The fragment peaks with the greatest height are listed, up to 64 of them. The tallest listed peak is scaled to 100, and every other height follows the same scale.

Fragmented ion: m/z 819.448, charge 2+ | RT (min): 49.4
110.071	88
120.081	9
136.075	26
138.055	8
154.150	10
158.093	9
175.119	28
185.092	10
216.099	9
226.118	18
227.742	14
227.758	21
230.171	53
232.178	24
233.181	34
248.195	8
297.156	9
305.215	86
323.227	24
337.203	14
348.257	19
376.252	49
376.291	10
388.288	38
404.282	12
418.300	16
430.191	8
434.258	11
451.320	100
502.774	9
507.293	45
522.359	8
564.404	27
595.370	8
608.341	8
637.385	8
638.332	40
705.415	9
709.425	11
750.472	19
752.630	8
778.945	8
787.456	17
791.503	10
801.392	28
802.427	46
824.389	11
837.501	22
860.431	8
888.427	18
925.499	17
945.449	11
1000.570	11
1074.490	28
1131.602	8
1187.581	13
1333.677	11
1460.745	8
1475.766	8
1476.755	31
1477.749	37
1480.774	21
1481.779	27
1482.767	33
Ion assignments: 451.320 y1 +K(tmtpro) | 564.404 y2 +L | 750.472 y4 +GE | 837.501 y5 +S | 1000.570 y6 +Y | 1131.602 y7 +M | 376.252 b1 +(tmtpro)-A | 507.293 b2 +M | 638.332 b3 +M | 801.392 b4 +Y | 888.427 b5 +S | 945.449 b6 +G | 1074.490 b7 +E | 1187.581 b8 +L | 348.257 a1 | 860.431 a5 | 136.075 imm Y | 305.215 tag ion
Ranking: {"(tmtpro)-AMMYSGELK(tmtpro)": 0.99}
Molecular formula: C60[13C]14H122N12[15N]4O20S2 | Bonds covered: 8 of 8 | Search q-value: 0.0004 | Protein: Inosine-5'-monophosphate dehydrogenase 2 (IMPDH2, P12268) | Species: Homo sapiens | Residues the ladder does not order: none

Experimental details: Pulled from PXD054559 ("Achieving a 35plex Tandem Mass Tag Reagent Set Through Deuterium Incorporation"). The sample was taken from Homo sapiens. Conditions of this sample: material: cells. Peptides were produced with trypsin as the protease. Peptide fragmentation: HCD.